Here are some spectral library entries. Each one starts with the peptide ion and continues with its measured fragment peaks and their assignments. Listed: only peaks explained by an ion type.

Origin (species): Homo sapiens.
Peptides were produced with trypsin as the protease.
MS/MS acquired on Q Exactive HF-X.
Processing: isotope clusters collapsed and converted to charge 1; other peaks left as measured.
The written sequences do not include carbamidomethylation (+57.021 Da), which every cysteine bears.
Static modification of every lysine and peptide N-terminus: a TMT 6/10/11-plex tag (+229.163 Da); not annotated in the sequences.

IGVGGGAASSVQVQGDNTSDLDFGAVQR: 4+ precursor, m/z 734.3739
101.071 ... 169 imm. Q
120.081 ... 367 imm. F
175.072 ... 144 internal-SS
175.120 ... 292 y1
200.140 ... 100 internal-VQ-CO
203.067 ... 150 internal-SD
228.135 ... 278 internal-VQ
230.171 ... 744 intact tag
286.152 ... 133 y2-NH3
303.179 ... 148 y2
402.247 ... 139 y3
473.285 ... 122 y4
499.346 ... 158 b3
530.306 ... 479 y5
556.368 ... 168 b4
613.389 ... 225 b5
670.411 ... 877 b6
677.375 ... 619 y6
713.453 ... 115 a7
741.448 ... 999 b7
792.403 ... 394 y7
812.485 ... 457 b8
881.507 ... 126 b9-H2O
899.518 ... 133 b9
905.487 ... 158 y8
968.539 ... 315 b10-H2O
986.551 ... 156 b10
1020.514 ... 144 y9
1107.546 ... 142 y10
How sure: near certain

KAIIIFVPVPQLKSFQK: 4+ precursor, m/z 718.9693
120.081 ... 540 imm. F
169.134 ... 148 internal-VP-CO
197.129 ... 74 internal-VP
226.119 ... 87 internal-PQ
230.171 ... 602 intact tag
376.277 ... 230 y1
587.430 ... 70 b1
622.432 ... 115 b7²⁺
630.472 ... 76 a2
658.467 ... 200 b2
738.436 ... 99 y4
743.556 ... 231 a3
771.551 ... 564 b3
856.641 ... 129 a4
884.636 ... 779 b4
969.725 ... 87 a5
997.721 ... 867 b5
1095.697 ... 61 y5
1116.795 ... 112 a6
1144.790 ... 647 b6
1208.780 ... 84 y6
1433.893 ... 999 y8
1630.015 ... 334 y10
How sure: near certain

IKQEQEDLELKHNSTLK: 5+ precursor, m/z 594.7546
110.072 ... 375 imm. H
230.171 ... 784 intact tag
376.277 ... 519 y1
489.361 ... 267 y2
590.409 ... 167 y3
677.441 ... 198 y4
700.514 ... 88 b2
791.485 ... 123 y5
957.615 ... 207 b4
1085.674 ... 140 b5
1214.719 ... 136 b6
1285.804 ... 103 y7
1329.745 ... 999 b7
1398.889 ... 87 y8
1442.831 ... 207 b8
1571.873 ... 343 b9
1885.087 ... 97 y12
2014.222 ... 138 a11
2042.216 ... 831 b11
2151.280 ... 139 a12
2179.275 ... 142 b12
2293.320 ... 192 b13
2380.349 ... 77 b14
How sure: near certain

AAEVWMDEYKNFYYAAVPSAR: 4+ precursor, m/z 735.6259
102.055 ... 121 imm. E
104.053 ... 185 imm. M
120.081 ... 412 imm. F
136.076 ... 999 imm. Y
158.093 ... 68 y1-NH3
159.092 ... 595 imm. W
175.120 ... 287 y1
185.093 ... 69 internal-PS
230.171 ... 736 intact tag
235.109 ... 83 internal-YA
301.209 ... 89 b1
306.146 ... 69 internal-YAA
372.246 ... 85 b2
413.216 ... 225 y4-NH3
430.243 ... 521 y4
501.289 ... 450 b3
529.313 ... 137 y5
572.363 ... 89 a4
600.357 ... 777 b4
671.387 ... 278 y7
786.438 ... 358 b5
834.451 ... 229 y8
1032.505 ... 92 b7
1681.874 ... 110 b10
1795.915 ... 241 b11
1914.990 ... 134 a12
1942.986 ... 186 b12
How sure: near certain

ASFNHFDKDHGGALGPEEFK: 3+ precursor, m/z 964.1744
230.171 ... 999 intact tag
273.213 ... 123 a1
301.208 ... 195 b1
376.277 ... 317 y1
388.240 ... 152 b2
523.345 ... 274 y2
535.309 ... 100 b3
649.353 ... 219 b4
652.388 ... 158 y3
758.417 ... 100 a5
786.411 ... 167 b5
878.485 ... 242 y5
935.506 ... 440 y6
1048.508 ... 297 b7
1048.591 ... 124 y7
1176.652 ... 113 y9
1233.670 ... 198 y10
1370.729 ... 252 y11
1520.794 ... 698 b9
1629.860 ... 90 a10
1657.854 ... 130 b10
1714.875 ... 78 b11
1771.897 ... 193 b12
1814.936 ... 190 a13
1842.927 ... 88 b13
1843.024 ... 87 y13
1956.020 ... 122 b14
2013.042 ... 104 b15
2105.112 ... 88 y15
2242.170 ... 75 y16
2890.516 ... 971 precursor
How sure: near certain